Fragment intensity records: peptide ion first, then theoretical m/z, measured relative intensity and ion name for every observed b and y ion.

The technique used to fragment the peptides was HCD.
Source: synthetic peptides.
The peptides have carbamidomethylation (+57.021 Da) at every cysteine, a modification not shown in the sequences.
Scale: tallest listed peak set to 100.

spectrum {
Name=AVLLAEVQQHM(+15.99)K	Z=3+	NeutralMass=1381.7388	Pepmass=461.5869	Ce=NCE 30
Product m/z | RA | assignment
:-: | :-: | :-:
147.113 | 34 | y_1
171.113 | 64 | b_2
284.197 | 19 | b_3
294.148 | 16 | y_2
393.700 | 8 | y_6^2+
431.207 | 13 | y_3
458.221 | 12 | y_7^2+
493.740 | 92 | y_8^2+
550.282 | 87 | y_9^2+
559.266 | 11 | y_4
606.824 | 100 | y_10^2+
687.324 | 15 | y_5
696.429 | 81 | b_7
786.393 | 16 | y_6
824.488 | 32 | b_8
915.435 | 12 | y_7
986.472 | 27 | y_8
}

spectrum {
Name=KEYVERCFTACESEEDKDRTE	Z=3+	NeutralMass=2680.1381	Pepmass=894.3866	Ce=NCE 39
Product m/z | RA | assignment
:-: | :-: | :-:
148.060 | 7 | y_1
249.108 | 4 | y_2
258.145 | 16 | b_2
405.209 | 88 | y_3
421.208 | 6 | b_3
483.229 | 6 | b_7^2+
520.236 | 24 | y_4
607.287 | 5 | b_9^2+
648.331 | 100 | y_5
763.358 | 36 | y_6
892.401 | 27 | y_7
1017.414 | 5 | b_16^2+
1021.443 | 17 | y_8
1081.442 | 7 | y_17^2+
1108.475 | 39 | y_9
1130.976 | 7 | y_18^2+
1212.508 | 12 | y_19^2+
1237.518 | 8 | y_10
1277.029 | 8 | y_20^2+
1284.604 | 7 | b_10
1397.549 | 5 | y_11
1468.586 | 5 | y_12
}

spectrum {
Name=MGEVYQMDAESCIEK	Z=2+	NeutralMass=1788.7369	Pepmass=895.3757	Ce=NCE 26
Product m/z | RA | assignment
:-: | :-: | :-:
147.113 | 23 | y_1
189.069 | 18 | b_2
276.155 | 11 | y_2
318.112 | 100 | b_3
417.180 | 53 | b_4
549.270 | 6 | y_4
580.244 | 20 | b_5
636.302 | 33 | y_5
687.289 | 6 | y_11^2+
708.302 | 18 | b_6
765.345 | 23 | y_6
836.382 | 32 | y_7
839.343 | 5 | b_7
951.409 | 66 | y_8
954.370 | 5 | b_8
1082.449 | 95 | y_9
1210.508 | 63 | y_10
1373.571 | 87 | y_11
1472.640 | 10 | y_12
}

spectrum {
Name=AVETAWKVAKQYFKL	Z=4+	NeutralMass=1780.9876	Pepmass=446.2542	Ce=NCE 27
Product m/z | RA | assignment
:-: | :-: | :-:
132.102 | 51 | y_1
171.113 | 94 | b_2
260.197 | 45 | y_2
276.166 | 20 | y_6^3+
300.155 | 3 | b_3
349.697 | 9 | y_5^2+
375.566 | 2 | y_9^3+
401.203 | 3 | b_4
407.265 | 19 | y_3
413.745 | 12 | y_6^2+
437.592 | 11 | y_10^3+
449.263 | 13 | y_7^2+
461.271 | 18 | y_11^3+
494.954 | 57 | y_12^3+
498.797 | 24 | y_8^2+
537.968 | 74 | y_13^3+
562.845 | 57 | y_9^2+
570.329 | 38 | y_4
570.991 | 44 | y_14^3+
655.885 | 60 | y_10^2+
691.403 | 85 | y_11^2+
698.387 | 29 | y_5
741.927 | 100 | y_12^2+
786.414 | 5 | b_7
806.448 | 29 | y_13^2+
826.482 | 13 | y_6
897.519 | 18 | y_7
996.588 | 16 | y_8
1124.683 | 5 | y_9
}

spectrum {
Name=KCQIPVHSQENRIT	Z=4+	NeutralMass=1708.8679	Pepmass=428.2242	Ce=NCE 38
Product m/z | RA | assignment
:-: | :-: | :-:
120.066 | 96 | y_1
289.133 | 30 | b_2
389.251 | 9 | y_3
417.191 | 89 | b_3
492.746 | 60 | y_8^2+
493.249 | 21 | b_12^3+
503.294 | 46 | y_4
530.276 | 10 | b_4
590.807 | 19 | y_10^2+
632.336 | 18 | y_5
739.370 | 15 | b_12^2+
760.395 | 21 | y_6
847.427 | 100 | y_7
984.486 | 22 | y_8
}

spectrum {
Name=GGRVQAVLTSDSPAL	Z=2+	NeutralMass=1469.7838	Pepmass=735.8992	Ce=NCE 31
Product m/z | RA | assignment
:-: | :-: | :-:
132.102 | 5 | y_1
203.139 | 9 | y_2
300.192 | 100 | y_3
387.224 | 13 | y_4
391.238 | 2 | b_8^2+
441.761 | 6 | b_9^2+
498.278 | 7 | b_5
569.315 | 10 | b_6
586.307 | 10 | b_12^2+
634.833 | 6 | b_13^2+
668.384 | 30 | b_7
670.352 | 8 | b_14^2+
781.468 | 39 | b_8
803.415 | 5 | y_8
882.516 | 21 | b_9
969.548 | 6 | b_10
1084.575 | 45 | b_11
1171.607 | 79 | b_12
1339.696 | 4 | b_14
}

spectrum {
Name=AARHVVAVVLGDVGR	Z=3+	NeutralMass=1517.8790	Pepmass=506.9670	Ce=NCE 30
Product m/z | RA | assignment
:-: | :-: | :-:
175.119 | 6 | y_1
218.624 | 1 | b_4^2+
232.140 | 2 | y_2
268.159 | 11 | b_5^2+
299.183 | 1 | b_3
308.674 | 3 | y_6^2+
317.693 | 34 | b_6^2+
331.209 | 39 | y_3
353.211 | 98 | b_7^2+
402.746 | 83 | b_8^2+
436.242 | 16 | b_4
446.236 | 10 | y_4
452.280 | 18 | b_9^2+
503.257 | 100 | y_5
535.310 | 19 | b_5
616.341 | 87 | y_6
634.378 | 12 | b_6
705.415 | 42 | b_7
715.410 | 44 | y_7
804.484 | 45 | b_8
814.478 | 14 | y_8
885.515 | 18 | y_9
903.552 | 20 | b_9
984.584 | 1 | y_10
}

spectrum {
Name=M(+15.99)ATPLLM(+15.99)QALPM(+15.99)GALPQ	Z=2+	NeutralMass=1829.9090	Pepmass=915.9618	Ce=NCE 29
Product m/z | RA | assignment
:-: | :-: | :-:
147.076 | 8 | y_1
219.080 | 4 | b_2
244.129 | 100 | y_2
320.127 | 3 | b_3
357.213 | 6 | y_3
417.180 | 1 | b_4
485.272 | 1 | y_5
530.264 | 1 | b_5
632.307 | 1 | y_6
643.348 | 3 | b_6
729.360 | 14 | y_7
790.384 | 2 | b_7
842.444 | 2 | y_8
918.442 | 2 | b_8
989.479 | 6 | b_9
1041.540 | 1 | y_10
1102.563 | 18 | b_10
1188.575 | 1 | y_11
1199.616 | 1 | b_11
1346.652 | 1 | b_12
1403.673 | 1 | b_13
1474.710 | 2 | b_14
1511.796 | 1 | y_14
1587.794 | 4 | b_15
}

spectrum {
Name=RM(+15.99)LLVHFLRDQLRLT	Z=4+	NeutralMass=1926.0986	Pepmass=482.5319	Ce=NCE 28
Product m/z | RA | assignment
:-: | :-: | :-:
120.066 | 4 | y_1
209.118 | 1 | b_3^2+
265.660 | 5 | b_4^2+
304.144 | 3 | b_2
315.700 | 1 | y_5^2+
383.723 | 18 | b_6^2+
394.902 | 1 | b_9^3+
417.228 | 21 | b_3
433.245 | 6 | b_10^3+
433.582 | 79 | y_10^3+
466.605 | 12 | y_11^3+
475.931 | 2 | b_11^3+
502.335 | 3 | y_4
504.300 | 1 | y_12^3+
507.806 | 26 | y_8^2+
530.312 | 27 | b_4
581.341 | 100 | y_9^2+
629.380 | 34 | b_5
630.393 | 14 | y_5
649.364 | 2 | b_10^2+
649.870 | 71 | y_10^2+
699.404 | 17 | y_11^2+
755.946 | 1 | y_12^2+
766.439 | 1 | b_6
}

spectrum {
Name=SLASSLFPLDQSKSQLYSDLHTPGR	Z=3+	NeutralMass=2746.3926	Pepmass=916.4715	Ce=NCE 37
Product m/z | RA | assignment
:-: | :-: | :-:
175.119 | 15 | y_1
201.123 | 97 | b_2
232.140 | 4 | y_2
272.160 | 31 | b_3
284.154 | 4 | y_5^2+
329.193 | 100 | y_3
359.193 | 11 | b_4
430.241 | 43 | y_4
446.225 | 4 | b_5
523.257 | 11 | y_9^2+
567.300 | 31 | y_5
680.384 | 65 | y_6
751.392 | 4 | y_13^2+
794.908 | 5 | y_14^2+
795.411 | 13 | y_7
795.412 | 13 | b_15^2+
858.937 | 4 | y_15^2+
882.443 | 30 | y_8
916.450 | 11 | y_16^2+
1021.519 | 23 | y_18^2+
1031.541 | 3 | b_10
1045.506 | 38 | y_9
1095.053 | 5 | y_19^2+
1158.590 | 20 | y_10
1159.587 | 10 | b_21^2+
1159.599 | 10 | b_11
1286.649 | 11 | y_11
1373.681 | 39 | y_12
1501.776 | 10 | y_13
1588.808 | 11 | y_14
1589.817 | 10 | b_15
1716.866 | 5 | y_15
1831.893 | 3 | y_16
}

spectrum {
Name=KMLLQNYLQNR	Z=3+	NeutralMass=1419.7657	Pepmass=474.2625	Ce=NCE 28
Product m/z | RA | assignment
:-: | :-: | :-:
175.119 | 7 | y_1
209.114 | 2 | y_3^2+
260.143 | 3 | b_2
265.656 | 6 | y_4^2+
289.162 | 15 | y_2
307.688 | 5 | b_5^2+
347.188 | 4 | y_5^2+
364.710 | 5 | b_6^2+
373.227 | 12 | b_3
404.209 | 1 | y_6^2+
417.220 | 100 | y_3
446.241 | 7 | b_7^2+
468.238 | 2 | y_7^2+
486.311 | 24 | b_4
524.780 | 1 | y_8^2+
530.305 | 85 | y_4
614.369 | 13 | b_5
693.368 | 19 | y_5
728.412 | 28 | b_6
807.411 | 14 | y_6
891.476 | 11 | b_7
1004.560 | 1 | b_8
}